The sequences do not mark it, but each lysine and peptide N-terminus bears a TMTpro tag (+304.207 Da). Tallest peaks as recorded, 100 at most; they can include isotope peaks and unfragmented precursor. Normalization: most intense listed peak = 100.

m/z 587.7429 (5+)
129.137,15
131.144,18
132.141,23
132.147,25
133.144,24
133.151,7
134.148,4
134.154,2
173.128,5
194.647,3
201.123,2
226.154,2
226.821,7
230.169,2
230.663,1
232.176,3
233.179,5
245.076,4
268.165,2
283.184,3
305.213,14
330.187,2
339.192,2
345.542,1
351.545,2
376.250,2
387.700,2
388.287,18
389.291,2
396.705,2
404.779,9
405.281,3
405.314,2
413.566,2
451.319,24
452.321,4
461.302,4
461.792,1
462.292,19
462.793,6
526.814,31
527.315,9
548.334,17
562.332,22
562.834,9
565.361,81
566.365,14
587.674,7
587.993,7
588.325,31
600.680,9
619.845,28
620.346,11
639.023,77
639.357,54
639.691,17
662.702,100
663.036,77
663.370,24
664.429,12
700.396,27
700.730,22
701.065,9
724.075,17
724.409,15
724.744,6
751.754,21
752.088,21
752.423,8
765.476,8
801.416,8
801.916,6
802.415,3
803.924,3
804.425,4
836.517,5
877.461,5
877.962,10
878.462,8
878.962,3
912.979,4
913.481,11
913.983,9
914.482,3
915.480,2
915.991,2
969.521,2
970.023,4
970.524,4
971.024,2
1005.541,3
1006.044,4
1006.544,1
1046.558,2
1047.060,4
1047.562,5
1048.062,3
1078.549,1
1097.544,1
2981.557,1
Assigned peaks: b10+++ at 662.702, y2 at 565.361, b10+++ 13C at 663.036, b9+++ at 639.023, b9+++ 13C at 639.357, b4++ at 526.814, b6++ at 619.845, b11+++ at 700.396, reporter at 132.147, y1 at 451.319, b10+++ 13C2 at 663.370, reporter at 133.144, reporter at 132.141, b5++ at 562.332, b11+++ 13C at 700.730, b3++ at 462.292, reporter at 131.144, y2-NH3 at 548.334, b9+++ 13C2 at 639.691, b12+++ at 724.075, b12+++ 13C at 724.409, reporter at 129.137, intact tag at 305.213, y2 13C at 566.365, y3 at 664.429, b6++ 13C at 620.346, b4++ 13C at 527.315, b8+++ at 600.680, b5++ 13C at 562.834, b2++ at 404.779, b11+++ 13C2 at 701.065, y4 at 765.476, reporter at 133.151, b3++ 13C at 462.793, b12+++ 13C2 at 724.744, int(TV-CO) at 173.128, y5 at 836.517, reporter at 134.148, y1 13C at 452.321, int(DE) at 245.076, b2++ 13C at 405.281, y2++ at 283.184, b1 at 376.250, int(TV) at 201.123, reporter at 134.154
Ranking:
1. AKDEADEKDAIATVNK [0.99]
Modified residues: only the fixed ones | Precursor mass error: -1.2 ppm | Cleavages seen: 14 of 15 | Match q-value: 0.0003 | Measured neutral mass: 2933.678 Da | Order not shown by the fragments: E7-K8

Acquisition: The proteins had been digested by trypsin. MS instrument: Orbitrap Fusion Lumos.